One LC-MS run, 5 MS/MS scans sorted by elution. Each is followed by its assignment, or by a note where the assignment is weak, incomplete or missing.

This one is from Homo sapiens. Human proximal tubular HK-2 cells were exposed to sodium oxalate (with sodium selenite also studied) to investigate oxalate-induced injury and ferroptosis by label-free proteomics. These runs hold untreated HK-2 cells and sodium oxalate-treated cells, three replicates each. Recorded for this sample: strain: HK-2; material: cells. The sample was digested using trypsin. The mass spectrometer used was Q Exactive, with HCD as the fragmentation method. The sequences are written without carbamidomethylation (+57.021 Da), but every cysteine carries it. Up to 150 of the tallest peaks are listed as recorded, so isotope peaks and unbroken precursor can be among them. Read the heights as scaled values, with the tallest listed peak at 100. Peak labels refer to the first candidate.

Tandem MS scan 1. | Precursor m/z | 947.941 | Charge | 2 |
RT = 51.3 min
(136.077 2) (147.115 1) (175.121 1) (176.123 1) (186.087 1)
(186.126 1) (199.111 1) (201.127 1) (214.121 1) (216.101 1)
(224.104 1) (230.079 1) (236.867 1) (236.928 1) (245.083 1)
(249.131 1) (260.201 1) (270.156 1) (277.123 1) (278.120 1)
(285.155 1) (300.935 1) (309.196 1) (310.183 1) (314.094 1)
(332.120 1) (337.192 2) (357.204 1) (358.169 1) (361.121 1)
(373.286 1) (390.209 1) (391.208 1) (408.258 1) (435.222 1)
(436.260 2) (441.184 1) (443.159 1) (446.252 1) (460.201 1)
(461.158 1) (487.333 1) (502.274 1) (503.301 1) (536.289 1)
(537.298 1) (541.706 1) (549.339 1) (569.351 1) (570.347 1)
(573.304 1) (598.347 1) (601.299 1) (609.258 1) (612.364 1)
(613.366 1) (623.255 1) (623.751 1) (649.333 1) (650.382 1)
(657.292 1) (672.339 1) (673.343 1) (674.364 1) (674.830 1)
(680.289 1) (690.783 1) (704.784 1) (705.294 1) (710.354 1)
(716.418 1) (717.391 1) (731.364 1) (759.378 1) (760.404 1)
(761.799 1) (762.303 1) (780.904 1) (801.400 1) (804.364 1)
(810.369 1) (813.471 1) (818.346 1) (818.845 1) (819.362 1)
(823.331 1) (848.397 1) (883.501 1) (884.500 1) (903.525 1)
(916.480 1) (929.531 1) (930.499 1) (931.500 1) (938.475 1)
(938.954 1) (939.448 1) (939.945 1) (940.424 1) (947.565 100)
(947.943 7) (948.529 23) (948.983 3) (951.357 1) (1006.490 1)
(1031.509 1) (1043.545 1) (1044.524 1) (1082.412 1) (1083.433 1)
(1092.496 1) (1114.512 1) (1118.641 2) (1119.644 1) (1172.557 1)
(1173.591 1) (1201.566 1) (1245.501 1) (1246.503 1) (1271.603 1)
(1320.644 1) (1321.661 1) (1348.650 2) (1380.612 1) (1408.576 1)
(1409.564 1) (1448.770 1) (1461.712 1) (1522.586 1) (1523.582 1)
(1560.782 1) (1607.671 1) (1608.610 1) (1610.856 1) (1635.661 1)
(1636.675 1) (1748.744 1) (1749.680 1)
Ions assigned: y_1 = 147.115, y_2 = 260.201, y_3 = 373.286, y_4 = 487.333, y_5 = 650.382, y_6 = 813.471, y_10++ = 672.339, b_2 = 277.123, b_7 = 951.357, b_8 = 1082.412, b_8++ = 541.706, b_9 = 1245.501, b_9++ = 623.255, b_10++ = 704.784, b_11 = 1522.586, b_11++ = 761.799, b_12 = 1635.661, b_12++ = 818.346, b_13 = 1748.744, a_2 = 249.131, a_12 = 1607.671, p++ = 947.943, int YYN = 441.184, immonium Y = 136.077, b_9++ isotope = 623.751, b_11++ isotope = 762.303, b_12++ isotope = 818.845, b_9 isotope = 1246.503, b_11 isotope = 1523.582, b_12 isotope = 1636.675
Possible sequences:
- FECDRDQMYYNLLK (0.99)

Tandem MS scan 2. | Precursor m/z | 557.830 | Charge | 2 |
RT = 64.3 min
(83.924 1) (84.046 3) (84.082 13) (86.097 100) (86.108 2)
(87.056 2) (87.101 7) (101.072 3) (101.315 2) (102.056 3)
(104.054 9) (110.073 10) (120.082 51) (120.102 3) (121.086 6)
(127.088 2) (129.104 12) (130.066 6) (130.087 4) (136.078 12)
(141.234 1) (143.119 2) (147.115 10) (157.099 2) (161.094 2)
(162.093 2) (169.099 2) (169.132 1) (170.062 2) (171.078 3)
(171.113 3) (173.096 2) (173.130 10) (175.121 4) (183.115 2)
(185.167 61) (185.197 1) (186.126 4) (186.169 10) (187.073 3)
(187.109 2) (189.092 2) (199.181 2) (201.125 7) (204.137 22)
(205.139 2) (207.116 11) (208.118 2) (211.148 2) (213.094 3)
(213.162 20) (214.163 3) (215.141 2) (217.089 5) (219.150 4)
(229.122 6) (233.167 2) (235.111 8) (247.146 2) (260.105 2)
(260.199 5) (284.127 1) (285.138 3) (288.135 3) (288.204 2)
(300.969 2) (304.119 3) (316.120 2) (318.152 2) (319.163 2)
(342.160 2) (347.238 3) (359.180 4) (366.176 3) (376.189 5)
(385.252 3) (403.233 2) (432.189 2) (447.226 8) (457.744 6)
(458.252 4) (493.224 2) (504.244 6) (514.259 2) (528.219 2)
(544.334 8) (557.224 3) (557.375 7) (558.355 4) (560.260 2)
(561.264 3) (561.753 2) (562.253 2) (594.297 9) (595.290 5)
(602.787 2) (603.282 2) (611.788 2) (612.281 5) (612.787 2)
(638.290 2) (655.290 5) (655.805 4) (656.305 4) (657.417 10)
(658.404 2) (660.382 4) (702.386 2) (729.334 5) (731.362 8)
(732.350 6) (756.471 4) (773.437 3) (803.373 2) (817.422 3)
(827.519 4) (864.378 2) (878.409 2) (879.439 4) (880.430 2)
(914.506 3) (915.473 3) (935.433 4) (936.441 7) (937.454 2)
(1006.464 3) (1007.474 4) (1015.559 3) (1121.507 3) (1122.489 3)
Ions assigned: -
Possible sequences: unassigned

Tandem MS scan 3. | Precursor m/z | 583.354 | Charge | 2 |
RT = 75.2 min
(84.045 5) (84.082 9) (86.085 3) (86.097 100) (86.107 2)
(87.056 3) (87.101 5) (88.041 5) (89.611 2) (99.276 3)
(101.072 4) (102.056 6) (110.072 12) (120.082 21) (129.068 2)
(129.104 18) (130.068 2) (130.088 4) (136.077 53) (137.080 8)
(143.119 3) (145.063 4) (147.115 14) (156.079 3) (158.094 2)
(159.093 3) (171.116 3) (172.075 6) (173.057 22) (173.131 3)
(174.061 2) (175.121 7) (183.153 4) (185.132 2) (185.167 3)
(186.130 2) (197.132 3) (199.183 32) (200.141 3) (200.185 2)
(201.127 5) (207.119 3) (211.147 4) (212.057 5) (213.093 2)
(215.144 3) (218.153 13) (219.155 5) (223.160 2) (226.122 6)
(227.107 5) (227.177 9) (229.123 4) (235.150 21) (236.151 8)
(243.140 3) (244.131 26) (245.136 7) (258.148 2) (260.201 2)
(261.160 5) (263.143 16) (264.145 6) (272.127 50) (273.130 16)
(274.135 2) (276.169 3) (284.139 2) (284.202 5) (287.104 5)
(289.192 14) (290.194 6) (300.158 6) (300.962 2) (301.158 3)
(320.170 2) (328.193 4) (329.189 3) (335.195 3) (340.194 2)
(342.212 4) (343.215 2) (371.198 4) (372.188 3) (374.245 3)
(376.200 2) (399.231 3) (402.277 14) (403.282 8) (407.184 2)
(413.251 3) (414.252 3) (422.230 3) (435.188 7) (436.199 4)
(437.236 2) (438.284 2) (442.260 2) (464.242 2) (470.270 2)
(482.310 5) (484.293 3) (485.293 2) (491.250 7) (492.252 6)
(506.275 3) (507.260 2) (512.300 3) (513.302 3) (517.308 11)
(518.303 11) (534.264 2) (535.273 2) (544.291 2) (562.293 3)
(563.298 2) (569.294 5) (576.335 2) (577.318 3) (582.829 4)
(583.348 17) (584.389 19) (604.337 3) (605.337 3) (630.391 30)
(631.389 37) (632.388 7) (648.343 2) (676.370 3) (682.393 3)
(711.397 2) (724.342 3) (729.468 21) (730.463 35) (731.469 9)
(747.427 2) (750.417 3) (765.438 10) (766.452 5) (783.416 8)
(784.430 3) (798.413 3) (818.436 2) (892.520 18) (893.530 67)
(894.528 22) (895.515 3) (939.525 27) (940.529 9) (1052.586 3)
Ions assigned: y_1 = 147.115, y_3 = 335.195, y_4 = 422.230, y_5 = 569.294, y_6 = 682.393, y_7 = 783.416, y_9 = 939.525, y_9++ = 470.270, y_10 = 1052.586, b_2 = 227.177, b_3 = 284.202, y_1-H2O = 129.104, y_1-NH3 = 130.088, y_10-NH3++ = 518.303, a_2 = 199.183, p++ = 583.348, int GVT = 258.148, immonium K-NH3 = 84.082, immonium L/I = 86.097, immonium F = 120.082, immonium L/I isotope = 87.101, a_2 isotope = 200.185, y_9 isotope = 940.529
Possible sequences:
- IIGVTLFSSTK (0.85)

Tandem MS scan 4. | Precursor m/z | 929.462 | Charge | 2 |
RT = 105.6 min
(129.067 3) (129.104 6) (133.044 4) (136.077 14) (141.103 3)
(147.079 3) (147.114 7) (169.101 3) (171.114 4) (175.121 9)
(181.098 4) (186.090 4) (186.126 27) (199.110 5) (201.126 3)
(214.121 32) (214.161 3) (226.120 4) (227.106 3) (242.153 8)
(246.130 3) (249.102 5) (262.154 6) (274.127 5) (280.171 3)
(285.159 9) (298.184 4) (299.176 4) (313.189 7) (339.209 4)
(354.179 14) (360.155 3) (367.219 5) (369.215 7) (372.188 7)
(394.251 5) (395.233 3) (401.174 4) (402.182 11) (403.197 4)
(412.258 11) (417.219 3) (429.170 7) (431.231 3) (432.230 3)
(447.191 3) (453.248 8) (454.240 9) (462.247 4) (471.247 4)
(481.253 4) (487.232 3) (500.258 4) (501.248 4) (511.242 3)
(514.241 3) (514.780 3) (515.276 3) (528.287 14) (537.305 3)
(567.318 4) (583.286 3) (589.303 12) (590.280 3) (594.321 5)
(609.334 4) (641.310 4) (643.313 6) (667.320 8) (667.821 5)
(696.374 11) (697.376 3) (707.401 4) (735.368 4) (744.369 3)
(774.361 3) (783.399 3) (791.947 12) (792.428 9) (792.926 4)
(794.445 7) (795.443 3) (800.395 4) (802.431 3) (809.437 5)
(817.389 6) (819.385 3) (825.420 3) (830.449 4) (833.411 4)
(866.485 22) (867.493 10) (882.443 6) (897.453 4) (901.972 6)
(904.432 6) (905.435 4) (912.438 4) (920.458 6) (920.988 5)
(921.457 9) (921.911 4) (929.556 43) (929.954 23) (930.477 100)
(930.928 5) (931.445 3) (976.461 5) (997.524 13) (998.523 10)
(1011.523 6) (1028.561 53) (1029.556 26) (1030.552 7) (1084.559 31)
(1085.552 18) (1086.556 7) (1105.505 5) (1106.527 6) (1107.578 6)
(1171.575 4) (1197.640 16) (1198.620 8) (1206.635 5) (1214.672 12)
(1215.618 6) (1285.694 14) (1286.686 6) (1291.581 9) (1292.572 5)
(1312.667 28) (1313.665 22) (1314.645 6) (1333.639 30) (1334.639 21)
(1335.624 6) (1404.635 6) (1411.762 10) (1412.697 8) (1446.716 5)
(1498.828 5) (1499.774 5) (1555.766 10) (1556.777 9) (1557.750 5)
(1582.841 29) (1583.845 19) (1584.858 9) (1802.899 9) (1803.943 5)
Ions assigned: y_1 = 175.121, y_2 = 262.154, y_5 = 609.334, y_6 = 696.374, y_8 = 866.485, y_9 = 997.524, y_10 = 1084.559, y_11 = 1197.640, y_12 = 1312.667, y_13 = 1411.762, y_15 = 1555.766, b_4 = 360.155, b_5 = 447.191, b_8 = 774.361, y_7-NH3 = 792.428, y_16-H2O++ = 833.411, b_5-H2O = 429.170, a_2 = 147.079, p-H2O++ = 920.458, int QGSV = 372.188, y_6 isotope = 697.376, y_8 isotope = 867.493, y_9 isotope = 998.523, y_12 isotope = 1313.665, y_15 isotope = 1556.777
Possible sequences:
- SSQGSVDLSMGLSSFISR (0.90)

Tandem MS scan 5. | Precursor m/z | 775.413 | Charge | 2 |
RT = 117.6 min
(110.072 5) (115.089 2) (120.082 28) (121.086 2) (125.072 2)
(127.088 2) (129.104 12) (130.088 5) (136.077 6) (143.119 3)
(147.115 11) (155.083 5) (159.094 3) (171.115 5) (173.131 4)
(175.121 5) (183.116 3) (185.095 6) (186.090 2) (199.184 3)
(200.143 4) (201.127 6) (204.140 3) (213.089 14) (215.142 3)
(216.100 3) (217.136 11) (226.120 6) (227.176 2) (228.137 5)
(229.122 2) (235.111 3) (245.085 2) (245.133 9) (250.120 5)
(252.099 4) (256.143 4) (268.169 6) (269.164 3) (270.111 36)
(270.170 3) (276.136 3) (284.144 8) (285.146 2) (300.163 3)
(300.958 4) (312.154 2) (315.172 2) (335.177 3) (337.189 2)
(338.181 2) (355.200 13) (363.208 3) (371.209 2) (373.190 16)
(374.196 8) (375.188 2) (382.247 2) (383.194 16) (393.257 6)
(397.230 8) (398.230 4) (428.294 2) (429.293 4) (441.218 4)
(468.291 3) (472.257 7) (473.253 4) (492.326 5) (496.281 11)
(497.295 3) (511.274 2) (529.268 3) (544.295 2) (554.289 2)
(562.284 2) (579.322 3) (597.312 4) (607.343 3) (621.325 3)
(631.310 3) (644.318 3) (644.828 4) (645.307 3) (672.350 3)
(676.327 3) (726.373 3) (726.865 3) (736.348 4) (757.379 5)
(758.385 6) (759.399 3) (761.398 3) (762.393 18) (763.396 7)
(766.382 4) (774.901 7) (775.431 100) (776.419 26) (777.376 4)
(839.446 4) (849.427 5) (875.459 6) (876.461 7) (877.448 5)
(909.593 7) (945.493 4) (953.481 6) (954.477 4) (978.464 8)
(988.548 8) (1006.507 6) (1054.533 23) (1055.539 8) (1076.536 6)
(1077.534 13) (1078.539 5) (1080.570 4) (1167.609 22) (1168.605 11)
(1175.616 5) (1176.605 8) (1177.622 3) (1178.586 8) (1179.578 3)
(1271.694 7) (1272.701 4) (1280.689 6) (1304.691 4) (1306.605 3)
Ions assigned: y_1 = 147.115, y_3 = 393.257, y_4 = 492.326, y_5 = 607.343, y_7 = 839.446, y_8 = 953.481, y_9 = 1054.533, y_10 = 1167.609, y_11 = 1280.689, b_2 = 213.089, b_3 = 270.111, b_4 = 383.194, b_5 = 496.281, y_1-H2O = 129.104, y_1-NH3 = 130.088, b_3-H2O = 252.099, b_6-H2O = 579.322, a_2 = 185.095, a_4 = 355.200, p-H2O++ = 766.382, int PGL = 268.169, immonium F = 120.082, immonium F isotope = 121.086, y_8 isotope = 954.477, y_9 isotope = 1055.539, y_10 isotope = 1168.605
Possible sequences:
- DPGLLTNTMDVFVK (0.99)